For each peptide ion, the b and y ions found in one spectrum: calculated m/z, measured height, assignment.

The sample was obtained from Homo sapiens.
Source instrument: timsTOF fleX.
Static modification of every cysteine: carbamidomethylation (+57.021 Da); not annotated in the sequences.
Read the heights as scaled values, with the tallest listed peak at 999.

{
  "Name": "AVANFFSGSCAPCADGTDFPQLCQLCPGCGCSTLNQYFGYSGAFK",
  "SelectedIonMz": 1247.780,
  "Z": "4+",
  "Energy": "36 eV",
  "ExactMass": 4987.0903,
  "mz": [876.43, 900.41, 1039.49, 1041.45, 1057.46, 1112.48, 1137.47, 1167.55, 1394.67],
  "intensity": [409, 354, 436, 118, 999, 236, 527, 718, 500],
  "label": ["y8", "y16^2", "y9", "b10", "y19^2", "b11", "y20^2", "y10", "y12"]
}

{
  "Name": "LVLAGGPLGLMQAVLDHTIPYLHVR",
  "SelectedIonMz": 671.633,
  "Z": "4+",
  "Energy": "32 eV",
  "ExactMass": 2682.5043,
  "mz": [891.57, 897.53, 982.03, 998.58, 1022.61],
  "intensity": [555, 222, 999, 851, 629],
  "label": ["b10", "y7", "y17^2", "y8", "b11"]
}

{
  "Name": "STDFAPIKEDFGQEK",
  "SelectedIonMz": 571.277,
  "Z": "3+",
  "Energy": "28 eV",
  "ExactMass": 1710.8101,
  "mz": [631.32, 762.37, 852.37, 980.47, 1093.55, 1104.52, 1190.61],
  "intensity": [999, 458, 853, 603, 833, 229, 437],
  "label": ["y11^2", "y13^2", "y7", "y8", "y9", "b10", "y10"]
}

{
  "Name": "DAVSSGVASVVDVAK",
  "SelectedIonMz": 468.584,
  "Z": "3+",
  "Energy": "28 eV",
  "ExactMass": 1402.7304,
  "mz": [616.29, 774.36, 887.52, 944.54, 1031.57],
  "intensity": [396, 999, 571, 936, 206],
  "label": ["b7", "b9", "y9", "y10", "y11"]
}

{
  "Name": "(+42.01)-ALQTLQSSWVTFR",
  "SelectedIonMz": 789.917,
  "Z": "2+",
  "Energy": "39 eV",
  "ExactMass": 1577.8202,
  "mz": [784.42, 882.45, 1010.51, 1123.59, 1224.64, 1257.65],
  "intensity": [35, 149, 999, 319, 96, 273],
  "label": ["b7", "y7", "y8", "y9", "y10", "b11"]
}

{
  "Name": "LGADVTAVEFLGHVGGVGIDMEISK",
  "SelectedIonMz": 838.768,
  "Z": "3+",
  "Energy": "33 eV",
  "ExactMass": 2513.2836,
  "mz": [840.44, 856.44, 892.44, 894.45, 943.99, 979.51, 1030.03, 1048.53, 1079.56, 1173.61],
  "intensity": [410, 358, 105, 231, 599, 652, 999, 747, 305, 273],
  "label": ["b18^2", "b9", "y8", "y17^2", "y18^2", "y19^2", "y20^2", "y10", "y21^2", "b12"]
}